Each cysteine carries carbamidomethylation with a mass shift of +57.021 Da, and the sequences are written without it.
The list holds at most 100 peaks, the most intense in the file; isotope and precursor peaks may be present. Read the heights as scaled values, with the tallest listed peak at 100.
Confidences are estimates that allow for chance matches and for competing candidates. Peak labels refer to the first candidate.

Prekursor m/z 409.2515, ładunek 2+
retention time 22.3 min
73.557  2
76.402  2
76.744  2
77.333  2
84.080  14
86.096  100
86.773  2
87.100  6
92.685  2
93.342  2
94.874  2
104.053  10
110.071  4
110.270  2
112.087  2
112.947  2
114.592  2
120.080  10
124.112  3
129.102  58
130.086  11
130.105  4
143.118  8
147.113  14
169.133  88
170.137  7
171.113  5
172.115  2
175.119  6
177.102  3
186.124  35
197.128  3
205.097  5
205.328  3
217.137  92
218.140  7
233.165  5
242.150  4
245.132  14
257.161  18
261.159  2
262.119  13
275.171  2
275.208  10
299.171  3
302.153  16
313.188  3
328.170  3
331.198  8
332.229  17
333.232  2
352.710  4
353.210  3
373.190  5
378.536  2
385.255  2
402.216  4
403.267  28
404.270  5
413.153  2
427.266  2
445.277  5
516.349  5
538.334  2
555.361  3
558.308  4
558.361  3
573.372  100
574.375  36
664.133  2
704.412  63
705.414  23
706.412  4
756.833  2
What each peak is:
mz,ion
84.080,K-NH3 immonium
86.096,L/I immonium
87.100,L/I immonium 13C
104.053,M immonium
129.102,y1-H2O+
130.086,y1-NH3+
130.105,y1-H2O+ 13C
143.118,internal GI-CO
147.113,y1+
171.113,internal GI
186.124,internal GK
217.137,a2+
218.140,a2+ 13C
242.150,internal GIA
245.132,b2+
257.161,internal AGK
275.208,y2+
299.171,internal GIAG
302.153,b3+
332.229,y3+
333.232,y3+ 13C
352.710,y7++
353.210,y7++ 13C
373.190,internal MGIA
385.255,y4-H2O+
403.267,y4+
404.270,y4+ 13C
516.349,y5+
573.372,y6+
574.375,y6+ 13C
704.412,y7+
705.414,y7+ 13C
706.412,y7+ 13C2
Matches:
1. IMGIAGKK - 0.99
PTMs: none
Molecular formula: C36H68N10O9S
Theoretical neutral mass: 816.4891 Da
Explained intensity: 76%
Measured neutral mass: 816.488 Da
Order taken from the database: none

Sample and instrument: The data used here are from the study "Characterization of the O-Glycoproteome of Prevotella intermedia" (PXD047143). Biological source: Prevotella intermedia ATCC 25611 = DSM 20706. Sample details: strain: ATCC 25611. Enzymatic digestion was performed using trypsin. Instrument for these spectra: Orbitrap Fusion Lumos.